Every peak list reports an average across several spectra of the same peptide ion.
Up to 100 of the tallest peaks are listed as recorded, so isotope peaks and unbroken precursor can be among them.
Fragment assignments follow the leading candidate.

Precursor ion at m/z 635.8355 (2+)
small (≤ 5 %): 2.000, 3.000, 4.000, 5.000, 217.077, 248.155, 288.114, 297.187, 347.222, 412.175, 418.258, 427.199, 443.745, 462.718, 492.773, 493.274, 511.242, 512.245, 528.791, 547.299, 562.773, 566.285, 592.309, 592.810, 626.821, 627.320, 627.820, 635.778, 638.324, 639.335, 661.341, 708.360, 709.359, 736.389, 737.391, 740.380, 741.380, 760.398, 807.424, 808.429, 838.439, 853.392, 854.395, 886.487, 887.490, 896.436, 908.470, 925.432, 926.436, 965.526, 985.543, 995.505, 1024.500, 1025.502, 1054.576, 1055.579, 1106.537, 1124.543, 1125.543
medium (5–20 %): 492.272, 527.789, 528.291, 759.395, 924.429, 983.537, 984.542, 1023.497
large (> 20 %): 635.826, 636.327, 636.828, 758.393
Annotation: y2 at 248.155 | y3 at 347.222 | y4 at 418.258 | y5 at 547.299 | y6 at 661.341 | y7 at 758.393 | y8 at 886.487 | y8^2 at 443.745 | y9 at 983.537 | y9^2 at 492.272 | y10 at 1054.576 | y10^2 at 527.789 | y11^2 at 592.309 | b2 at 217.077 | b3 at 288.114 | b8 at 853.392 | b8^2 at 427.199 | b9 at 924.429 | b9^2 at 462.718 | b10 at 1023.497 | b11 at 1124.543 | b11^2 at 562.773 | y7-18 at 740.380 | y9-18 at 965.526 | b11-18 at 1106.537 | a9 at 896.436 | a10 at 995.505 | parent-18^2 at 626.821 | parent^2 at 635.826 | APK internal at 297.187 | PNEA internal at 412.175 | PNEAV internal at 511.242 | PKPNE internal at 566.285 | y9^2 13C at 492.773 | y9^2 13C2 at 493.274 | PNEAV internal 13C at 512.245 | y10^2 13C at 528.291 | y10^2 13C2 at 528.791 | y11^2 13C at 592.810 | parent-18^2 13C at 627.320 | parent-18^2 13C2 at 627.820 | parent^2 13C at 636.327 | parent^2 13C2 at 636.828 | y7-18 13C at 741.380 | y7 13C at 759.395 | y7 13C2 at 760.398 | b8 13C at 854.395 | y8 13C at 887.490 | b9 13C at 925.432 | b9 13C2 at 926.436 | y9 13C at 984.542 | y9 13C2 at 985.543 | b10 13C at 1024.500 | b10 13C2 at 1025.502 | y10 13C at 1055.579 | b11 13C at 1125.543
Assignment: SEAPKPNEAVTK, probability 99%
Modifications: none
Elemental formula: C54H91N15O20

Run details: Species sampled: Zea mays. For these spectra the fragmentation method was CID.